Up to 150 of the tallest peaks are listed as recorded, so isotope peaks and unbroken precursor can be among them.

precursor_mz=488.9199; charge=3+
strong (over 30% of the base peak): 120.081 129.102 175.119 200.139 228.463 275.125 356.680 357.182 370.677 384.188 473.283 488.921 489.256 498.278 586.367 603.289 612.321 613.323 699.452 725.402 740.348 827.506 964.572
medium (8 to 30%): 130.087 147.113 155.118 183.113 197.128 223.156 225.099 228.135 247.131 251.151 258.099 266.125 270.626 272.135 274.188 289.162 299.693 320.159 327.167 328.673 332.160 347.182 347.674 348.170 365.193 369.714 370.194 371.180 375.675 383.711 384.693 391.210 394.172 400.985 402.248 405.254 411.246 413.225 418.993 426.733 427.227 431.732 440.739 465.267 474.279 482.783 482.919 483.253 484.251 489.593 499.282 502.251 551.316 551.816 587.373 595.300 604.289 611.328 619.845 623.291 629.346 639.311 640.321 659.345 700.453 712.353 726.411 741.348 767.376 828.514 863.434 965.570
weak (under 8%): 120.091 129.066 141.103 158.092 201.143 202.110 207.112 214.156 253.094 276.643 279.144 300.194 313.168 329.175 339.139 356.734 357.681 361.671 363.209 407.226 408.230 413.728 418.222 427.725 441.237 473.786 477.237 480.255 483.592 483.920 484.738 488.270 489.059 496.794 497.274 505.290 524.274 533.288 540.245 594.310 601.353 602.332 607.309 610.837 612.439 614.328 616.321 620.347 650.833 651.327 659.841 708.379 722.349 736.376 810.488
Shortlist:
- KM(+15.99)QAQMKELWR 0.85
- something else 0.15
Calculated mass: 1463.7377 Da
Precursor error: +0.1 ppm
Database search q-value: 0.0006
Organism: Homo sapiens
Measured neutral mass: 1463.738 Da
Explained peaks:
b5: 603.289
y1: 175.119
b5 iso1: 604.289
y9^2: 595.300
prec-H2O^3 iso1: 483.253
y3: 474.279
prec-H2O^3: 482.919
y6^2: 431.732
y1-NH3: 158.092
prec-H2O^3 iso2: 483.592

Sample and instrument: The sample is from Homo sapiens. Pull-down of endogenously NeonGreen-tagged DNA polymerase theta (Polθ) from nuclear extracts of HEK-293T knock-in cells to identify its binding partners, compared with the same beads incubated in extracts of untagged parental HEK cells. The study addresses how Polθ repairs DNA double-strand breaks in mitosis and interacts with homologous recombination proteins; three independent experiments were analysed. Sample conditions: strain: HEK-293T; material: nuclear extract; extract: mNeonGreen-Trap immunoprecipitation. Proteins were subjected to digestion with trypsin. The instrument was Orbitrap Exploris 480, and the fragmentation method was HCD.